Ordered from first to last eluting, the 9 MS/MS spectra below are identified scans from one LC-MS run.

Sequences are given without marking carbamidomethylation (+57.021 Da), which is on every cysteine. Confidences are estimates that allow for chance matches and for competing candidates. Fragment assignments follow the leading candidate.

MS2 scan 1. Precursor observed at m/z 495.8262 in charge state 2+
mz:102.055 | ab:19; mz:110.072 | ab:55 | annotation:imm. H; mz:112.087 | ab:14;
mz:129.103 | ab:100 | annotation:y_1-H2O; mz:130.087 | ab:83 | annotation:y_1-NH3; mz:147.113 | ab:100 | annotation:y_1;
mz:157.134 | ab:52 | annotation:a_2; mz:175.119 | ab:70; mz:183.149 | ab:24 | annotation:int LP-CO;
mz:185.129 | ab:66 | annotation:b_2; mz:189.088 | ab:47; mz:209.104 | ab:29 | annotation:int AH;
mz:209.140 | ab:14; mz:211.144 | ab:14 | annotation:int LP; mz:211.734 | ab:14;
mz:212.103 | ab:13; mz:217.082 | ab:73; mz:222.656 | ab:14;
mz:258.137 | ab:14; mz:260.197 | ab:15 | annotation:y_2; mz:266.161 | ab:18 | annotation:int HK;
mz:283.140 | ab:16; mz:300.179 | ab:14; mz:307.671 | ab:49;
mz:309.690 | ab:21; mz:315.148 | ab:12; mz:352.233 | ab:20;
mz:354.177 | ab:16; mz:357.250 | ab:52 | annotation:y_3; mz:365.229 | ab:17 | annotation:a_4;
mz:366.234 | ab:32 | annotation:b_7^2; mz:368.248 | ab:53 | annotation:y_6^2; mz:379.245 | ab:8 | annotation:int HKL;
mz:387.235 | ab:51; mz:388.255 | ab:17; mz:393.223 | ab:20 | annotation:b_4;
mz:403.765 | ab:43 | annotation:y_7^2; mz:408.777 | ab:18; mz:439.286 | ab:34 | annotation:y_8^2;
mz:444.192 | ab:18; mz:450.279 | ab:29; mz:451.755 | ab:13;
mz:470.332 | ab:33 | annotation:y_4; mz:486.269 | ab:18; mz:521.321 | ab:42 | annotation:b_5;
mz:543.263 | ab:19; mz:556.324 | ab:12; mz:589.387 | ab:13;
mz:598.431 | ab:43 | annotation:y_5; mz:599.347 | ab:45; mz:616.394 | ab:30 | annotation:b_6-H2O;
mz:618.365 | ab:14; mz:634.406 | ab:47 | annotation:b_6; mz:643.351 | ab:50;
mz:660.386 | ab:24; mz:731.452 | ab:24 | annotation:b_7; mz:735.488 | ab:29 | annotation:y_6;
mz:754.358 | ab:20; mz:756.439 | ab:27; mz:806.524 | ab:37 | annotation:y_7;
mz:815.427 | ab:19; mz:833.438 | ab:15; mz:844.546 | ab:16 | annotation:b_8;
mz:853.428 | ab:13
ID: LAAHKLPIK
Match confidence: high
Runners-up: nothing close
Precursor error: -0.7 ppm
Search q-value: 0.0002
Order not fixed by the main ion series: none

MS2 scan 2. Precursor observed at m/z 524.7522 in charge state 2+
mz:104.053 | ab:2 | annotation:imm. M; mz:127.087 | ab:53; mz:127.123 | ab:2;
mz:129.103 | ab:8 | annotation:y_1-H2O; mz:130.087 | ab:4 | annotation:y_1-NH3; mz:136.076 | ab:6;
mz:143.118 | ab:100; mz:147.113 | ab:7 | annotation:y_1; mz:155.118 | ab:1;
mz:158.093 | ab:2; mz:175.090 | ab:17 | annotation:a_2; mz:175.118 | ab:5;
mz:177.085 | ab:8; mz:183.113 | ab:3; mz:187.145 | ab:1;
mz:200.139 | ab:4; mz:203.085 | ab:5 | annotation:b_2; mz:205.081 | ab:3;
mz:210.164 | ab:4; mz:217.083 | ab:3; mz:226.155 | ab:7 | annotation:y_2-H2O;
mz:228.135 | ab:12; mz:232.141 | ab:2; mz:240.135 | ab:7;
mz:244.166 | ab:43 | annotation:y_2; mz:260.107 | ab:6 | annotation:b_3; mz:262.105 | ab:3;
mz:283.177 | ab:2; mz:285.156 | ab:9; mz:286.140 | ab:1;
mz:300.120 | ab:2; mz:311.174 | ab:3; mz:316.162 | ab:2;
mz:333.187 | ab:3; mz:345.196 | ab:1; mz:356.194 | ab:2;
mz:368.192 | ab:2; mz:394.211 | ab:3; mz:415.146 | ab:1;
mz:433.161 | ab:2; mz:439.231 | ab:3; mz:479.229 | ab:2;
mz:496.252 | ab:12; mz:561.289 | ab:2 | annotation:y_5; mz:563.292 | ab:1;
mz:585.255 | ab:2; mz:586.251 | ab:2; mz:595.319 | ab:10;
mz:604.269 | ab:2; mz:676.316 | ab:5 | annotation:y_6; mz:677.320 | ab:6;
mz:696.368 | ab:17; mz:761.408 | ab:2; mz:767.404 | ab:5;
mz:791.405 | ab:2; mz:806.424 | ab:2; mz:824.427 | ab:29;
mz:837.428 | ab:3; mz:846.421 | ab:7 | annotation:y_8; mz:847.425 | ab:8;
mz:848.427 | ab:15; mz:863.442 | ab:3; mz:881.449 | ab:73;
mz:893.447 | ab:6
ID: AMGIDTTDPK
Match confidence: high
Runners-up: nothing close
Precursor error: -0.8 ppm
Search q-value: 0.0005
Order not fixed by the main ion series: A1-M2, T6-D8

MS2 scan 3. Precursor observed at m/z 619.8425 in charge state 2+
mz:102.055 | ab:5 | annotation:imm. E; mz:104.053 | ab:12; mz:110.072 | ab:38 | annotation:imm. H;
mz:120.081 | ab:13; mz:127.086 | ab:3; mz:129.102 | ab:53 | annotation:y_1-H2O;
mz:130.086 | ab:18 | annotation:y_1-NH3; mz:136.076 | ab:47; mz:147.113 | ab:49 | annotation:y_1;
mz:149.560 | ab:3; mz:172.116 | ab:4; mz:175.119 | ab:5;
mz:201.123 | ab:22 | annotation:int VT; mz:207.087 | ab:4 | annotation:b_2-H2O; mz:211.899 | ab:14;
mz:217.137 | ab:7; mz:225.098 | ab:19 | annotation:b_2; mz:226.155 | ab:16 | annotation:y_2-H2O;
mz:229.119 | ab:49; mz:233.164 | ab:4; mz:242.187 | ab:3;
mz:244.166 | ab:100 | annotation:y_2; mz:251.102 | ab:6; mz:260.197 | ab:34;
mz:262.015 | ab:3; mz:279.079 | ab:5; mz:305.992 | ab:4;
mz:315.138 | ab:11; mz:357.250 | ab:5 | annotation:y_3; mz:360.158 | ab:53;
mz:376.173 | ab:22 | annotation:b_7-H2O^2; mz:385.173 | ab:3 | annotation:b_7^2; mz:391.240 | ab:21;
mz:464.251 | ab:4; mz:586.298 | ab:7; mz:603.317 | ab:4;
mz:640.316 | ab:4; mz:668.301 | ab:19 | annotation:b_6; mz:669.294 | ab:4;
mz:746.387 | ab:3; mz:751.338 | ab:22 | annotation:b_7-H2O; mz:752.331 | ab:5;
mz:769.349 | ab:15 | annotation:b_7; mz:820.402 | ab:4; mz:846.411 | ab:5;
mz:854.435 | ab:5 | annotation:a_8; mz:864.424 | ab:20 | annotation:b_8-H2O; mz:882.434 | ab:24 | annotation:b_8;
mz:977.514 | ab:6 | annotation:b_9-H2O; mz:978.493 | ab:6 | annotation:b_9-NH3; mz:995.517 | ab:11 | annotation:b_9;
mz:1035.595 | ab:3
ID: HSTENVTIIPK
Match confidence: high
Runners-up: nothing close
Precursor error: +3.1 ppm
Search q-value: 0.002
Order not fixed by the main ion series: H1-S2, T3-V6

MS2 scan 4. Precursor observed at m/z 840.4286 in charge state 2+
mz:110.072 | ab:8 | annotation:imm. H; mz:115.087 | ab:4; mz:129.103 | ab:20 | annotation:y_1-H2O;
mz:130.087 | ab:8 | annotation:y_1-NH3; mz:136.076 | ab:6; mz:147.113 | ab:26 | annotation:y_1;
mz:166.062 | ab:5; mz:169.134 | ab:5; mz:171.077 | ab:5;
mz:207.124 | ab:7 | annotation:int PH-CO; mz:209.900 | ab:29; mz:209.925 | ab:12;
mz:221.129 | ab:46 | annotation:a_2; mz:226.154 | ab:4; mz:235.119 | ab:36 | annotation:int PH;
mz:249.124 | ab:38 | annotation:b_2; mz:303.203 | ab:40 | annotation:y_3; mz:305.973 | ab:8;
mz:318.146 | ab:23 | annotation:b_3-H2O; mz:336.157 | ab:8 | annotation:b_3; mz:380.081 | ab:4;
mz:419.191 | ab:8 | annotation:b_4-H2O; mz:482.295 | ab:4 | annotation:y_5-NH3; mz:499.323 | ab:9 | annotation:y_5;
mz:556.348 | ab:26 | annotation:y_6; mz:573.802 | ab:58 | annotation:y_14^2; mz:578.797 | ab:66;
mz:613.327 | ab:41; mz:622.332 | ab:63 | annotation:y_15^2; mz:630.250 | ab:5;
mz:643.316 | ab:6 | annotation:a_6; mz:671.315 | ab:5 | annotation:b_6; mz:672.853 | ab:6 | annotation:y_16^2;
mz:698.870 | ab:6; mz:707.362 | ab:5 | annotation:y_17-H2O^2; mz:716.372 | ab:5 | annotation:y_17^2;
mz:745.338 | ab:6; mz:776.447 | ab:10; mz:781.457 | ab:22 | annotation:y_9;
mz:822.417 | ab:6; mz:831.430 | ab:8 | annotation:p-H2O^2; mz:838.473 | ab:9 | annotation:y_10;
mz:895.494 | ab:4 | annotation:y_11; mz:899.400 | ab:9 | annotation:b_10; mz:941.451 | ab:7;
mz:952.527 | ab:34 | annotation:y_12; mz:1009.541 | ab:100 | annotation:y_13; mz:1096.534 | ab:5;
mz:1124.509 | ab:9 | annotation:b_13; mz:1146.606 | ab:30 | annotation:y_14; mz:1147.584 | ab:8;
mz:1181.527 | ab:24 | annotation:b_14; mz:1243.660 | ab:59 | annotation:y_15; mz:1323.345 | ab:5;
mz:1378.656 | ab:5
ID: TFSTPHGGGGPGAGPVGVK
Match confidence: high
Runners-up: nothing close
Precursor error: -0.0 ppm
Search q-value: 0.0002
Order not fixed by the main ion series: T1-F2, P11-A13, P15-V16, G17-V18

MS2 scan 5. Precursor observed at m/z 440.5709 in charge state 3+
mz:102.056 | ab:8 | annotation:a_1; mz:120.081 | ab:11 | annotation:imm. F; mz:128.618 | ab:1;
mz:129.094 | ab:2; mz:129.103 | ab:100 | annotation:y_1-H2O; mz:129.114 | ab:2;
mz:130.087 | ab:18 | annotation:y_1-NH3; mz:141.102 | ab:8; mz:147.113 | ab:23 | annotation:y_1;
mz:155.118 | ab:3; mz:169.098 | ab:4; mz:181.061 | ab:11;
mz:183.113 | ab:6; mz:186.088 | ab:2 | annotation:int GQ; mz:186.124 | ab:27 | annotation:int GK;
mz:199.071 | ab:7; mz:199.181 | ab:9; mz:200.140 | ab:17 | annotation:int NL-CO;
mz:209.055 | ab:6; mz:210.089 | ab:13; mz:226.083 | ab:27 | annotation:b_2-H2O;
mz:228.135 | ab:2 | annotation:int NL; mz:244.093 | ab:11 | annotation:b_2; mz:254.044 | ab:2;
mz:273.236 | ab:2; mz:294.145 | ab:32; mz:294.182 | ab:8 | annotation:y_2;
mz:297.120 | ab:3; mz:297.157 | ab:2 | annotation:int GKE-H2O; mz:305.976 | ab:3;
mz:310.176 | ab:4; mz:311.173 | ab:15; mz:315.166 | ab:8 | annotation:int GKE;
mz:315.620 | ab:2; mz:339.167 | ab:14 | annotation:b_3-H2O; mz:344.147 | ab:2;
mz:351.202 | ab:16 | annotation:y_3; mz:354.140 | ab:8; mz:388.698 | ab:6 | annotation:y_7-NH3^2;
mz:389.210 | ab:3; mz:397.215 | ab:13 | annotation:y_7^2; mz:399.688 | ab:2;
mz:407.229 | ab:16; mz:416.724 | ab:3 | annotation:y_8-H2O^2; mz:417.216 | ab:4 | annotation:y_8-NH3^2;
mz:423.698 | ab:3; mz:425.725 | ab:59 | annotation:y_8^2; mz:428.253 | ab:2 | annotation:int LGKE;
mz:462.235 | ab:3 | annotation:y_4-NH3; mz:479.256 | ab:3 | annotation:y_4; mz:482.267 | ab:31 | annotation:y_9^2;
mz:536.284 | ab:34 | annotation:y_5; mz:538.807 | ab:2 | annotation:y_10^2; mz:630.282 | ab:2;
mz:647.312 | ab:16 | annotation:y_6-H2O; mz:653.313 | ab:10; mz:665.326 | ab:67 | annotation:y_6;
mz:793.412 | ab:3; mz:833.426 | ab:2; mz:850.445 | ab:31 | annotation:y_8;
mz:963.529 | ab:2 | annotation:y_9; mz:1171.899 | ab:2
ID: ENLLGKEGQGFK
Match confidence: high
Runners-up: nothing close
Precursor error: +2.1 ppm
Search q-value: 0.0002
Order not fixed by the main ion series: E1-N2

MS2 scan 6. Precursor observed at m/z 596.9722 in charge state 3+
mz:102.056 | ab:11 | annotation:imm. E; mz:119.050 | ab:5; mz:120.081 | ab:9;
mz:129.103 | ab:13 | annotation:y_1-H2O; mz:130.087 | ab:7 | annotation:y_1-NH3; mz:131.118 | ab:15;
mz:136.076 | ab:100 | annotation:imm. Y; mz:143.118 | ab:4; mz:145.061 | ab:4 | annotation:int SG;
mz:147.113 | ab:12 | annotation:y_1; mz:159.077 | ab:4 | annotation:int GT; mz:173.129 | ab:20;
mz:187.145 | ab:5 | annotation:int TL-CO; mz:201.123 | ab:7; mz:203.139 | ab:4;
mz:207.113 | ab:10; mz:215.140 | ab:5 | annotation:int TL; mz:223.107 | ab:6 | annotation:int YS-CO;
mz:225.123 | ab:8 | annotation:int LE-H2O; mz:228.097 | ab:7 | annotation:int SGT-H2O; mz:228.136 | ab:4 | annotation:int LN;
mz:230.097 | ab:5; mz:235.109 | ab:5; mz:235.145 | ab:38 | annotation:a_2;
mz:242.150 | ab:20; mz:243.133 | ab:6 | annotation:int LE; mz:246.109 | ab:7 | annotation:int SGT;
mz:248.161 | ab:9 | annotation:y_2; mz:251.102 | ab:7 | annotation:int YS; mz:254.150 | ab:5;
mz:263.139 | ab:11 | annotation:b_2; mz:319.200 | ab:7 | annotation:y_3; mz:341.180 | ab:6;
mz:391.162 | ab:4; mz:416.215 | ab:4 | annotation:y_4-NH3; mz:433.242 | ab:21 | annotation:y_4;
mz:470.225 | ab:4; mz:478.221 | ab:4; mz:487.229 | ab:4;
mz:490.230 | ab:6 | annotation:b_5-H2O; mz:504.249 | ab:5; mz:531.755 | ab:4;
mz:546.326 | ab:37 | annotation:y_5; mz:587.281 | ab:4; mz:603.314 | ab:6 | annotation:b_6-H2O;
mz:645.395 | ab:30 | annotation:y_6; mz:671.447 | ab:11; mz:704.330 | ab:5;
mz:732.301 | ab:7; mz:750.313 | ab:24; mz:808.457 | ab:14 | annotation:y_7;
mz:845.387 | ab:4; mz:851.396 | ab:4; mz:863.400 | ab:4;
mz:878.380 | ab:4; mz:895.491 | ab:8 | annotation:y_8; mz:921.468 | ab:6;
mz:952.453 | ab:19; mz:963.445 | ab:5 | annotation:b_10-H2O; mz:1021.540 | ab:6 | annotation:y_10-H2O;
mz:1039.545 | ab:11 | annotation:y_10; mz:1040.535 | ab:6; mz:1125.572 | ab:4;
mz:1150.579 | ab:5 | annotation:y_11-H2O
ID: VYSGTLESGSYVLNATK
Match confidence: high
Runners-up: nothing close
Precursor error: +0.3 ppm
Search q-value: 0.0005
Order not fixed by the main ion series: V1-Y2, S3-E7, S8-G9

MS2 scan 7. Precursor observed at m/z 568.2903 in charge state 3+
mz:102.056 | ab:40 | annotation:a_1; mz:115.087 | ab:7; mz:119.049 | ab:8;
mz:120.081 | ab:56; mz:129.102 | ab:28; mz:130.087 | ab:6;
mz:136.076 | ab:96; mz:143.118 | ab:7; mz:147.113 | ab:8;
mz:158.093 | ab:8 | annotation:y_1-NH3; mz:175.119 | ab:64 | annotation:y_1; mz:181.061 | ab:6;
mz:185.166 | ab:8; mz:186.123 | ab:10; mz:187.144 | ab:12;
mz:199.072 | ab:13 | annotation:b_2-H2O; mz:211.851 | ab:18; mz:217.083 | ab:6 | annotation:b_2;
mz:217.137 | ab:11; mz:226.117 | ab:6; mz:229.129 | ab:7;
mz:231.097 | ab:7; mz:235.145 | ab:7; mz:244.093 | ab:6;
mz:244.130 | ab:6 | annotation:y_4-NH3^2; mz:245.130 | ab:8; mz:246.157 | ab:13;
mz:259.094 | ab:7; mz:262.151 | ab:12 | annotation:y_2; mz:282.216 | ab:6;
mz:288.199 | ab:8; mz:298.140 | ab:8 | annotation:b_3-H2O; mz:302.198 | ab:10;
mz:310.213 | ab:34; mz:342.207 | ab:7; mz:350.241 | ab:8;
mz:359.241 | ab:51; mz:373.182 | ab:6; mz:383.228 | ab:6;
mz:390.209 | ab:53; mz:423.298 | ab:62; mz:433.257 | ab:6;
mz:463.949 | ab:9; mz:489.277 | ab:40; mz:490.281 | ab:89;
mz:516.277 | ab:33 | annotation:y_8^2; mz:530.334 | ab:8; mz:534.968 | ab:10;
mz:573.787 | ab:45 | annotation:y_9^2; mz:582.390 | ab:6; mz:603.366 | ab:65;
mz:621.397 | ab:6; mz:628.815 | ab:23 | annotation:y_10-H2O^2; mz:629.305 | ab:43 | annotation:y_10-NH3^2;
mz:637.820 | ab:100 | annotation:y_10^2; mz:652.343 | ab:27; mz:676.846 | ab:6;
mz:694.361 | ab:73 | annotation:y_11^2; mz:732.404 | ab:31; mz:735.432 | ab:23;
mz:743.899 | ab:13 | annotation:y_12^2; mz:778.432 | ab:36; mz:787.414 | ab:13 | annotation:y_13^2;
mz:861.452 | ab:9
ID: ESVIQDEIERELSR
Match confidence: high
Runners-up: nothing close
Precursor error: -2.5 ppm
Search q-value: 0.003
Order not fixed by the main ion series: E7-L12

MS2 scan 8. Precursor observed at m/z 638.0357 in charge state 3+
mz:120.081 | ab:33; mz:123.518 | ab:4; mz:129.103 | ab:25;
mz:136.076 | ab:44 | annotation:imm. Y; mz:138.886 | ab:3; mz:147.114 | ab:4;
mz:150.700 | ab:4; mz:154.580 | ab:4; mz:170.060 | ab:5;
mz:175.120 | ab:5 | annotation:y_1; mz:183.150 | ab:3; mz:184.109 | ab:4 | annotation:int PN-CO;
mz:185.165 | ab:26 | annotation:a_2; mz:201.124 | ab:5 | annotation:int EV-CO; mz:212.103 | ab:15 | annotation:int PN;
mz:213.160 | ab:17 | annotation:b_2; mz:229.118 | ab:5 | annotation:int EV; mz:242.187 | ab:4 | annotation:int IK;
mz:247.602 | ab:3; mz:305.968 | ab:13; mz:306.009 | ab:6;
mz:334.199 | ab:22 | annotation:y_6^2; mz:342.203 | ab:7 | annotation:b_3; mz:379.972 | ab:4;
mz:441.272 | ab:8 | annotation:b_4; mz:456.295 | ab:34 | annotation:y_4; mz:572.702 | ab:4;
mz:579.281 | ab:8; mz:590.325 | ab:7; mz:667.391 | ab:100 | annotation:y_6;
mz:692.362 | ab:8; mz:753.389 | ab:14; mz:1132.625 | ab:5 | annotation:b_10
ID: VLEVIKETGYIPNPLAR
Match confidence: fairly high
Runners-up: nothing close
Precursor error: +1.2 ppm
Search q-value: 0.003
Order not fixed by the main ion series: V1-L2, I5-Y10, P12-N13, P14-A16

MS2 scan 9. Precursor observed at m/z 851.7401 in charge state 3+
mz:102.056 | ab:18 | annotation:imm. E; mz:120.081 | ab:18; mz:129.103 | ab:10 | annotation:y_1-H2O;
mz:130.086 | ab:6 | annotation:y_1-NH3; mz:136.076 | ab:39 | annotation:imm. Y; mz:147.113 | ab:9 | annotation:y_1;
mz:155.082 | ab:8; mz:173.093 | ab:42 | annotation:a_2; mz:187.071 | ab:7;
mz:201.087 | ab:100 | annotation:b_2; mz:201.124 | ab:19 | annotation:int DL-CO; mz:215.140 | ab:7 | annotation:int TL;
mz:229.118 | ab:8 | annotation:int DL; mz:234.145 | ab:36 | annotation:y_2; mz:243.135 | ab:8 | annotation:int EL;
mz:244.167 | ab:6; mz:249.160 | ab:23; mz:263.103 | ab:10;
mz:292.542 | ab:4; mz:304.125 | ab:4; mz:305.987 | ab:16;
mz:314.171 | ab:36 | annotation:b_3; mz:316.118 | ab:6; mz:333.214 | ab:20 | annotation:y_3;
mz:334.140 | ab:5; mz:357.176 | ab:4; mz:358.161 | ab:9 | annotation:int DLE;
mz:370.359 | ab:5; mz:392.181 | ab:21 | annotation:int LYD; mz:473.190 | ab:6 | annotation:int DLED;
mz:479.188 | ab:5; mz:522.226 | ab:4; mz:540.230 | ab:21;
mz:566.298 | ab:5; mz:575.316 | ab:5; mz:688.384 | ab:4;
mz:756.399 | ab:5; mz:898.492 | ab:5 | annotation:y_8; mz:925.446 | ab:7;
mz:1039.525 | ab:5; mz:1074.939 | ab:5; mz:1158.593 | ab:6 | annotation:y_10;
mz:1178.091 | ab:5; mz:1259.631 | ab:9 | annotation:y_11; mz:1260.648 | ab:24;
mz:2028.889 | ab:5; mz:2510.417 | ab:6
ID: AELYDLEDMTLTEMHDTLVVSK
Match confidence: fairly high
Runners-up: nothing close
Precursor error: -1.6 ppm
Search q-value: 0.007
Order not fixed by the main ion series: A1-E2, Y4-L11, E13-M14, H15-V19

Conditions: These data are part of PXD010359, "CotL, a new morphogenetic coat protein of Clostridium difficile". The sample originates from Clostridioides difficile 630. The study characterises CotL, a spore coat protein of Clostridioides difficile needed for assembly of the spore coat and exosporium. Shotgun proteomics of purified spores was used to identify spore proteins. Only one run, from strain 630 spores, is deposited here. Experimental condition: strain: 630; material: spores; extract: total spore proteins, urea 8 M. Digestion enzyme: trypsin. Note that the data were acquired on Q Exactive HF with HCD fragmentation.